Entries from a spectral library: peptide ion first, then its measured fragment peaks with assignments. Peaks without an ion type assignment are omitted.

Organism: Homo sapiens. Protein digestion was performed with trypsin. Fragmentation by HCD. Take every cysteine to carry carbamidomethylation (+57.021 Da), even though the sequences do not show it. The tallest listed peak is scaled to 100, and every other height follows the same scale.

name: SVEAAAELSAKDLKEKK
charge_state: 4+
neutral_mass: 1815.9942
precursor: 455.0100
mass_to_charge: [102.055, 115.087, 129.103, 130.087, 143.082, 147.113, 159.113, 173.092, 183.077, 187.108, 201.087, 201.124, 254.114, 272.124, 275.208, 316.151, 323.219, 404.251, 477.613, 480.298, 523.815, 571.351, 580.357, 635.873, 644.878, 680.397, 715.915, 751.433, 760.457]
relInt: [7, 8, 22, 4, 9, 7, 100, 10, 6, 22, 10, 3, 8, 5, 6, 3, 15, 3, 5, 3, 15, 5, 19, 8, 17, 19, 13, 3, 4]
assignment: ["E immonium", "internal-AA-CO", "y1-H2O", "y1-NH3", "internal-AA", "y1", "a2", "internal-EA-CO", "internal-EA-H2O", "b2", "internal-EA", "internal-LS", "internal-EAA-H2O", "internal-EAA", "y2", "b3", "y5^2+", "y3", "y13^3+", "y8^2+", "y9^2+", "y10-H2O^2+", "y10^2+", "y11-H2O^2+", "y11^2+", "y12^2+", "y13^2+", "y14^2+", "y6"]
Estimated confidence: 90%